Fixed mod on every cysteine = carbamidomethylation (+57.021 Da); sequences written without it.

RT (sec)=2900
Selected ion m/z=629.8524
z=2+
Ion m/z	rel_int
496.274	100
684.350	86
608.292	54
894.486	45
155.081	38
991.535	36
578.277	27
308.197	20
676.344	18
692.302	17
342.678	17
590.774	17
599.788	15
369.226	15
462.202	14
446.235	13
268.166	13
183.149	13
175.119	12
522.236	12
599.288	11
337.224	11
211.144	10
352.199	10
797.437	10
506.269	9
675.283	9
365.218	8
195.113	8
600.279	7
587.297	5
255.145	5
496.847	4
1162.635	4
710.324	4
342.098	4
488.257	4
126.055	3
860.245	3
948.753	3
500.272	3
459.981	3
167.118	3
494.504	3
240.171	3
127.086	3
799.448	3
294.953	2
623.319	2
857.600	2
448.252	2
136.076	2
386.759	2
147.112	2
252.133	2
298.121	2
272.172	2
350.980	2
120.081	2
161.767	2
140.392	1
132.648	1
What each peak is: 127.086 is a2+, 155.081 is b2+, 167.118 is PP-CO internal, 175.119 is y1+, 183.149 is LP-CO internal, 195.113 is PP internal, 211.144 is LP internal, 240.171 is a3+, 255.145 is y2-NH3+, 268.166 is b3+, 272.172 is y2+, 308.197 is LPP internal, 337.224 is a4+, 342.678 is y6++, 352.199 is y3-NH3+, 365.218 is b4+, 369.226 is y3+, 496.274 is y9++, 587.297 is y5+, 623.319 is PPLPSM internal, 684.350 is y6+, 797.437 is y7+, 894.486 is y8+, 991.535 is y9+
Call: PGLPPLPSMPPR - 0.99
Elemental formula: C58H95N15O14S
Calculated mass: 1257.6904 Da
Protein: Golgi reassembly-stacking protein 2 (GORASP2, Q9H8Y8)
Residues: 339-350
Species: Homo sapiens
Precursor neutral mass: 1257.690 Da

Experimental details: Sample: Homo sapiens. Fragmentation technique: HCD.